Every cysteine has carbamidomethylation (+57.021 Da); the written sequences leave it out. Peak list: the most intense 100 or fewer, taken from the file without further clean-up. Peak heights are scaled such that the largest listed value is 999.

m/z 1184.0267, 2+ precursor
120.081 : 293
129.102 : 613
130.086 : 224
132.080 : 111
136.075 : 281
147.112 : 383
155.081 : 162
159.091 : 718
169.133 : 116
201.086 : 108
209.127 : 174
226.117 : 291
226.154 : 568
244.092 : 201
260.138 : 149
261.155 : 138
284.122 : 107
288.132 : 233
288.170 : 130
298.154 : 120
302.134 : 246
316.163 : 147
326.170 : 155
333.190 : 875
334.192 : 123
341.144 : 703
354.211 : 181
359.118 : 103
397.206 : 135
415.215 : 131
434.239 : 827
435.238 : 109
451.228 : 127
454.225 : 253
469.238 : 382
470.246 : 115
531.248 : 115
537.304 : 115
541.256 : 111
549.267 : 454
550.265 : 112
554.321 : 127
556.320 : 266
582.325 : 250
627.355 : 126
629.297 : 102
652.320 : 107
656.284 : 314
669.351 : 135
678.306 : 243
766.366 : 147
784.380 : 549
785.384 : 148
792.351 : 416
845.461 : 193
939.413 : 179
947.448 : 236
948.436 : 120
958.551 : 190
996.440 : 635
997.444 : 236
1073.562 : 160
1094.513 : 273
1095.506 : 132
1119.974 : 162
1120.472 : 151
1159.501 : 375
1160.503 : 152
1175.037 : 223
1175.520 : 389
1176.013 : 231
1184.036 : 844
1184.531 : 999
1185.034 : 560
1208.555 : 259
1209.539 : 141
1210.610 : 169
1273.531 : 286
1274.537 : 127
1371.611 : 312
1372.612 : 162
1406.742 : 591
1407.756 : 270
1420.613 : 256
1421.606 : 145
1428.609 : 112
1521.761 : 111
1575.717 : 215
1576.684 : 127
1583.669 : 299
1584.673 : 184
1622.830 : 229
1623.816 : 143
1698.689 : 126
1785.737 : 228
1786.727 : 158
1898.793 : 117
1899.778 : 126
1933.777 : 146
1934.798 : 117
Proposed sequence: KPGADLSDYFNYGFNEDTWK
Probability: 0.99
PTMs: none; Calculated monoisotopic mass: 2366.0491 Da; Bonds covered: 18 of 19; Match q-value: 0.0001; Residues whose order the peaks leave open: G3-A4
Peak labels: 333.190: y2; 434.239: y3; 159.091: W immonium; 341.144: internal PGAD; 996.440: y8; 129.102: y1-H2O; 226.154: b2; 784.380: b8; 549.267: y4; 792.351: y6; 1175.520: precursor-NH3++; 147.112: y1; 469.238: b5; 1159.501: y9; 1371.611: b12; 1583.669: y12; 120.081: F immonium; 226.117: internal PGA; 1273.531: y10; 136.075: Y immonium; 1094.513: b10; 1208.555: b11; 1420.613: y11; 454.225: internal PGADL; 582.325: b6; 678.306: y5; 997.444: y8 iso1; 947.448: b9; 288.132: internal TW; 1176.013: precursor-NH3++ iso1; 1785.737: y14; 130.086: y1-NH3; 1175.037: precursor-H2O++; 1575.717: b14; 244.092: internal NE; 1584.673: y12 iso1; 354.211: b4; 939.413: y7; 209.127: b2-NH3; 1372.612: b12 iso1; 155.081: internal PG; 1119.974: y19++; 1786.727: y14 iso1; 1160.503: y9 iso1; 1120.472: y19++ iso1; 260.138: internal TW-CO; 785.384: b8 iso1; 316.163: y2-NH3; 766.366: b8-H2O; 1421.606: y11 iso1; 669.351: b7; 1274.537: y10 iso1; 451.228: b5-H2O; 1698.689: y13; 334.192: y2 iso1; 1898.793: y15; 531.248: y4-H2O; 470.246: b5 iso1; 550.265: y4 iso1; 541.256: internal PGADLS; 435.238: y3 iso1; 652.320: b7-NH3; 359.118: internal NED

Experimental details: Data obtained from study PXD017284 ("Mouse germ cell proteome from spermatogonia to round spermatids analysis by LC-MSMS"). In terms of species, the sample is from Mus musculus. Sample conditions: material: male germ cells; fraction: fraction 3. The proteins underwent trypsin digestion. Spectra were acquired by HCD fragmentation; the instrument was Q Exactive HF.